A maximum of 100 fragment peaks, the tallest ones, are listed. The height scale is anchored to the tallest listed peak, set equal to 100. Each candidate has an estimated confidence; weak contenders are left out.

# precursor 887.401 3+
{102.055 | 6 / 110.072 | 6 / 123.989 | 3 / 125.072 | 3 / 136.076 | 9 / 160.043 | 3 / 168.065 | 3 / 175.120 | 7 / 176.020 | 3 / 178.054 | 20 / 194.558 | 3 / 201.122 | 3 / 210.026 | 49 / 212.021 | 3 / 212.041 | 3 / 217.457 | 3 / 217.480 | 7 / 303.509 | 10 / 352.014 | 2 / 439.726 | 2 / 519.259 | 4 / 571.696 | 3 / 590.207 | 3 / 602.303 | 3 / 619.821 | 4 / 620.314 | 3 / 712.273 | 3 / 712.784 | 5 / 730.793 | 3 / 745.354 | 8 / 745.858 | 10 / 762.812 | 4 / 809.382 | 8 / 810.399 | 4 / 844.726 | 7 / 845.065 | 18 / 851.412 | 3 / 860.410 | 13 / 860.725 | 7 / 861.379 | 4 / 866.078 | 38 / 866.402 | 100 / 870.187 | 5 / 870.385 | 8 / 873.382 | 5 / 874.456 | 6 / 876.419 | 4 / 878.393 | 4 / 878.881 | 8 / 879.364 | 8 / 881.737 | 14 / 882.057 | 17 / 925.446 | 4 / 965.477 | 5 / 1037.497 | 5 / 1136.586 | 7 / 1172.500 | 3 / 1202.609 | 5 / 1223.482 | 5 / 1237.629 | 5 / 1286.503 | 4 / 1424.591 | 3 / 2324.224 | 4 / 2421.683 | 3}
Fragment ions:
ion	m/z
y1 +R	175.120
y11	1286.503
y12++ +H	712.273
y13++ +T	762.812
b7	874.456
b8 +Y	1037.497
b8++	519.259
b9 +V	1136.586
b10 +T	1237.629
b12++ +HD	745.354
b13++ +Q	809.382
b14-NH3++	851.412
prec-NH3+++	881.737
imm. E	102.055
imm. H	110.072
imm. Y	136.076
b12++ 13C	745.858
Best candidate: RLETTC(+57.02)IYVTHDQTEAM(+15.99)TM(+15.99)GDR
Certainty: 0.90
Chemical formula: C107H174N32O41S3 | Backbone bonds with an ion: 8 of 21 | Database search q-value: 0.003 | Precursor neutral mass: 2659.181 Da | Stretches of unproven order: R1-I7, T14-D21

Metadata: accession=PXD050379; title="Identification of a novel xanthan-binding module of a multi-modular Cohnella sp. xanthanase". Material from Cohnella sp. was analysed. Sample conditions: strain: 56 VKM B-36720; genome: JAZDQE000000000; material: culture supernatant (secretome); extract: in-gel tryptic digest. The digesting enzyme was trypsin. Data were collected with HCD fragmentation on Q Exactive HF.